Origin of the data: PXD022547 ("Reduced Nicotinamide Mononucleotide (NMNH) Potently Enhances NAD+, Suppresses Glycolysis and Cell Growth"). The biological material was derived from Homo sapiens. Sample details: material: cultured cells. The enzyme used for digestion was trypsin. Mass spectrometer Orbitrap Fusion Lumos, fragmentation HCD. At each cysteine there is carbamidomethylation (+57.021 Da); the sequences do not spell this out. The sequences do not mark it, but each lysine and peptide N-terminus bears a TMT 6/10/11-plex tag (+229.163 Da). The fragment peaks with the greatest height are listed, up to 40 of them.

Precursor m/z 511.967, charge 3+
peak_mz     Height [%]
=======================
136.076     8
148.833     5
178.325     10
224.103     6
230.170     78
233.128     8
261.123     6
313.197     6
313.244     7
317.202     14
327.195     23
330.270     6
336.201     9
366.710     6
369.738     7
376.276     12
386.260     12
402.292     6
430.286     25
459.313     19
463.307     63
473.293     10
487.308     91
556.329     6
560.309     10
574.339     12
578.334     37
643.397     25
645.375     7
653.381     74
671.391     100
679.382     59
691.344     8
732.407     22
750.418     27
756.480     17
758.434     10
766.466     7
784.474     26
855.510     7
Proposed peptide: SLGPSLATDKS
ID confidence: 99%
Cleavages seen: 8 of 10; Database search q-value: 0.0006; Taxon: Homo sapiens; Order taken from the database: P4-S5, K10-S11
Ion assignments: 230.170 (tag ion), 317.202 (b1), 366.710 (y5-18^2), 402.292 (a2), 430.286 (b2), 459.313 (a3), 463.307 (y2), 473.293 (int DK), 487.308 (b3), 556.329 (int TDK-18), 574.339 (int TDK), 578.334 (y3), 643.397 (a5), 645.375 (int ATDK), 653.381 (b5-18), 671.391 (b5), 679.382 (y4), 732.407 (y5-18), 750.418 (y5), 756.480 (a6), 766.466 (b6-18), 784.474 (b6), 855.510 (b7)